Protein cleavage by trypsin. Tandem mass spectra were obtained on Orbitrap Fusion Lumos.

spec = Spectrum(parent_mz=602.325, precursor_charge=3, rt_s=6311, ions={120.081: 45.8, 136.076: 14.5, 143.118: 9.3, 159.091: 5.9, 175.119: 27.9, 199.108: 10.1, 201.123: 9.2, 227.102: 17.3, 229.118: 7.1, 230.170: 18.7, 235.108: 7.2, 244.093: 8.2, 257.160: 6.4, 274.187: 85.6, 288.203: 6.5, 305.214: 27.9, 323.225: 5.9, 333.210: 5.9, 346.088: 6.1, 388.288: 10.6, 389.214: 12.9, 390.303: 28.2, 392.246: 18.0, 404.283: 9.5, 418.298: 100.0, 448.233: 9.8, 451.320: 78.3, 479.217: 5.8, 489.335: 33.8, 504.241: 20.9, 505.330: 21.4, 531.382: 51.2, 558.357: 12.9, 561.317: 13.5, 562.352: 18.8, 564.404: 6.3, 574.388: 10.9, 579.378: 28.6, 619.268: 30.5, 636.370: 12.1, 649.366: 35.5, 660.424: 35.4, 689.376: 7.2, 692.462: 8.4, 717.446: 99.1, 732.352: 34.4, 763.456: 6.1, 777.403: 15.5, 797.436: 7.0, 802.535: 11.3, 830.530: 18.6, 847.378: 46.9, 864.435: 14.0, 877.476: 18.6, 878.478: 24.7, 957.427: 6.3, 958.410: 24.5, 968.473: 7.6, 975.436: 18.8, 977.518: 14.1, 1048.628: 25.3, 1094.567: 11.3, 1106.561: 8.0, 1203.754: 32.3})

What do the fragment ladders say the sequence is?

The neutral mass of the precursor (m/z 602.325, 3+) is 1803.953 Da.

y ladder as read from the C-terminus, with water plus a proton (19.018) as the base:
y1 175.119: +156.101 = R
y2 274.187: +99.068 = V
y3 389.214: +115.027 = D
y4 504.241: +115.027 = D
y5 619.268: +115.027 = D
y6 732.352: +113.084 = L/I
y7 847.378: +115.026 = D
y8 975.436: +128.058 = Q
From: last y ion; to: whole peptide (MH+); difference: 829.52 = a stretch that the mass alone does not identify

Take a proton (1.007) as the start and read the b series from the N-terminus:
b1 418.298: +417.291 = L/I with the terminal +304.21
b2 531.382: +113.084 = L/I
b3 660.424: +129.042 = E
b4 717.446: +57.022 = G
b5 830.530: +113.084 = L/I

This spectrum was matched to [+304.2071]-IIEGLQDLDDDVR, which has a computed mass of 1803.954 Da. Caveat: nothing in these steps tells L from I.

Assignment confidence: confident
Peak assignments: 175.119 -> y1; 201.123 -> internal-DL-CO; 229.118 -> internal-DL; 244.093 -> internal-QD; 257.160 -> y2-NH3; 274.187 -> y2; 305.214 -> cleaved tag; 346.088 -> internal-DDD; 389.214 -> y3; 390.303 -> a1; 418.298 -> b1; 479.217 -> y8-H2O^2; 504.241 -> y4; 531.382 -> b2; 619.268 -> y5; 660.424 -> b3; 717.446 -> b4; 732.352 -> y6; 802.535 -> a5; 830.530 -> b5; 847.378 -> y7; 957.427 -> y8-H2O; 958.410 -> y8-NH3; 975.436 -> y8